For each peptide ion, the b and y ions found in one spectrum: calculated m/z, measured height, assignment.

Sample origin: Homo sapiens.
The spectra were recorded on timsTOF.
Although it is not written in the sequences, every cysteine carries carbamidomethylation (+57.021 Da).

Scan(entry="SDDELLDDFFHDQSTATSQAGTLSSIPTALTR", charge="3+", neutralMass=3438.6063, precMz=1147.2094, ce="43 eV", data={447.136: (80, "b4"), 560.220: (52, "b5"), 658.388: (94, "y6"), 708.396: (46, "y14++"), 751.912: (100, "y15++"), 771.472: (56, "y7"), 789.323: (54, "b13++"), 802.436: (72, "y16++"), 837.955: (21, "y17++"), 858.504: (58, "y8"), 945.536: (74, "y9"), 1058.620: (38, "y10"), 1112.469: (72, "b20++"), 1140.980: (51, "b21++"), 1159.668: (8, "y11"), 1216.690: (64, "y12"), 1248.046: (62, "b23++"), 1291.562: (44, "b24++"), 1391.620: (75, "b26++")})

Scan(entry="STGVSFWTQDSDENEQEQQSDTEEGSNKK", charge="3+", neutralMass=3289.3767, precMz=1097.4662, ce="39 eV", data={345.177: (86, "b4"), 432.209: (65, "b5"), 579.277: (82, "b6"), 611.781: (92, "y11++"), 675.810: (59, "y12++"), 765.357: (70, "b7"), 866.404: (100, "b8"), 994.463: (43, "b9"), 1091.454: (94, "y19++"), 1094.496: (60, "y10"), 1148.968: (75, "y20++"), 1212.997: (74, "y21++"), 1356.561: (72, "y23++")})

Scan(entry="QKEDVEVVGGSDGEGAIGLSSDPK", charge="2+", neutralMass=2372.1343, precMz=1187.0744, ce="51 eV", data={501.230: (58, "b4"), 600.299: (98, "b5"), 703.362: (30, "y7"), 828.410: (55, "b7"), 927.478: (59, "b8"), 1128.553: (56, "b11"), 1130.569: (61, "y12"), 1243.580: (100, "b12")})

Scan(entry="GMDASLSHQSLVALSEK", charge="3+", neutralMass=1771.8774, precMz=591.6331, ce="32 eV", data={363.187: (22, "y3"), 476.271: (54, "y4"), 547.309: (100, "y5"), 556.309: (59, "y10++"), 599.825: (60, "y11++"), 646.377: (82, "y6"), 699.883: (99, "y13++"), 735.402: (92, "y14++"), 792.915: (70, "y15++"), 799.340: (80, "b8"), 846.493: (53, "y8"), 974.552: (35, "y9")})

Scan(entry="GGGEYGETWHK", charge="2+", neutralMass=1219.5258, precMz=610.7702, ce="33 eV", data={284.172: (44, "y2"), 301.114: (66, "b4"), 464.178: (48, "b5"), 470.251: (26, "y3"), 521.199: (21, "b6"), 571.299: (65, "y4"), 650.242: (75, "b7"), 700.341: (58, "y5"), 751.289: (21, "b8"), 757.363: (100, "y6"), 920.426: (55, "y7"), 1074.428: (18, "b10"), 1106.490: (17, "y9")})

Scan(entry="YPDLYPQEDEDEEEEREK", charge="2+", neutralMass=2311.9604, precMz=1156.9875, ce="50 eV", data={489.234: (100, "b4"), 652.298: (65, "b5"), 1192.496: (58, "y9"), 1564.625: (88, "y12"), 1661.677: (74, "y13")})

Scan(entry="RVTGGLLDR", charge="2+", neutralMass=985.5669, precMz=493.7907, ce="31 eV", data={290.146: (23, "y2"), 403.230: (29, "y3"), 471.267: (35, "b5"), 584.352: (17, "b6"), 630.357: (38, "y6"), 697.436: (100, "b7"), 731.405: (13, "y7"), 812.462: (17, "b8"), 830.473: (16, "y8")})

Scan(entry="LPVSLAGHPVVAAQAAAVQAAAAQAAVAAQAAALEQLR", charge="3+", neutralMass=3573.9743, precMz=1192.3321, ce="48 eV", data={416.262: (9, "y3"), 545.304: (97, "y4"), 658.388: (100, "y5"), 670.888: (42, "b14++"), 706.406: (17, "b15++"), 729.425: (20, "y6"), 741.925: (65, "b16++"), 755.920: (30, "y15++"), 777.444: (78, "b17++"), 791.439: (90, "y16++"), 800.462: (44, "y7"), 826.958: (29, "y17++"), 826.978: (52, "b18++"), 871.500: (84, "y8"), 872.499: (73, "b9"), 891.007: (60, "b19++"), 926.526: (56, "b20++"), 962.024: (39, "y20++"), 962.044: (50, "b21++"), 971.567: (20, "b10"), 997.563: (66, "b22++"), 999.558: (67, "y9"), 1033.081: (43, "b23++"), 1070.595: (52, "y10"), 1070.636: (35, "b11"), 1097.111: (70, "b24++"), 1132.629: (50, "b25++"), 1141.632: (43, "y11"), 1141.673: (8, "b12"), 1168.148: (43, "b26++"), 1217.662: (57, "y26++"), 1217.682: (26, "b27++"), 1240.701: (18, "y12"), 1253.200: (91, "b28++"), 1311.738: (36, "y13"), 1352.748: (54, "b30++"), 1423.785: (37, "b32++"), 1482.843: (30, "b16"), 1553.880: (48, "b17"), 1581.871: (50, "y16")})

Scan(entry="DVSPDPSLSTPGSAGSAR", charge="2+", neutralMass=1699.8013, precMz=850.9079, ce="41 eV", data={514.214: (57, "b5"), 605.300: (100, "y7"), 698.299: (25, "b7"), 702.353: (74, "y8"), 803.401: (58, "y9"), 811.383: (67, "b8"), 890.433: (67, "y10"), 1003.517: (51, "y11"), 1187.601: (55, "y13"), 1399.681: (73, "y15")})

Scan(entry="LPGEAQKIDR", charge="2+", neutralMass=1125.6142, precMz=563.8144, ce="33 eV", data={211.144: (39, "b2"), 268.166: (51, "b3"), 468.245: (47, "b5"), 916.485: (100, "y8"), 952.510: (17, "b9")})

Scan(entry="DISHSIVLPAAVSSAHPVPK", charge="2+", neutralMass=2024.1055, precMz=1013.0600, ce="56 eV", data={440.287: (62, "y4"), 453.209: (100, "b4"), 540.241: (48, "b5"), 752.394: (25, "b7"), 865.478: (60, "b8"), 921.515: (34, "y9"), 1273.726: (61, "y13")})

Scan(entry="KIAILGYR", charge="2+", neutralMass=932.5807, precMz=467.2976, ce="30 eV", data={313.223: (7, "b3"), 338.182: (15, "y2"), 395.204: (12, "y3"), 426.307: (9, "b4"), 508.288: (37, "y4"), 621.372: (30, "y5"), 692.409: (100, "y6"), 805.493: (69, "y7")})